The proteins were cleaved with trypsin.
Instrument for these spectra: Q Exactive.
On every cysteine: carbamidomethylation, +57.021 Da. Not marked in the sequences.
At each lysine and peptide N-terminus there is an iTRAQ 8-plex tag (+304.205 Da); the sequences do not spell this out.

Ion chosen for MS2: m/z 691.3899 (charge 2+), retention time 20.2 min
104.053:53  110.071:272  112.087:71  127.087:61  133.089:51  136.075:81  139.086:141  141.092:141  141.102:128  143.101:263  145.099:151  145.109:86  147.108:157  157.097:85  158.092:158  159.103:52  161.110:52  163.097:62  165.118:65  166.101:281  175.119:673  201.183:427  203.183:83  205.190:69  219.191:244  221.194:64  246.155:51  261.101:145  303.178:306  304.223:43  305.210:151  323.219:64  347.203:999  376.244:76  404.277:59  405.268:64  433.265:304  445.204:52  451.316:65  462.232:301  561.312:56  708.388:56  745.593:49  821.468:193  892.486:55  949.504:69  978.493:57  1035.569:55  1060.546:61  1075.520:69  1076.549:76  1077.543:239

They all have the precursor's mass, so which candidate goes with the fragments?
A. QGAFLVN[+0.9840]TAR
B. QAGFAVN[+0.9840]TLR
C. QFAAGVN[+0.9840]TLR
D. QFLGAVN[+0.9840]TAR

Selected: A, QGAFLVN[+0.9840]TAR. For the b and y ions, the match counts are 10 for A, 5 for B, 3 for C and 8 for D.

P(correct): 0.99
Peak annotations: 175.119 y(1), 246.155 y(2), 347.203 y(3), 462.232 y(4), 892.486 y(8), 949.504 y(9), 433.265 b(1), 708.388 b(4), 821.468 b(5), 1035.569 b(7), 158.092 y(1)-NH3, 445.204 y(4)-NH3, 112.087 R-NH3 immonium, 305.210 cleaved tag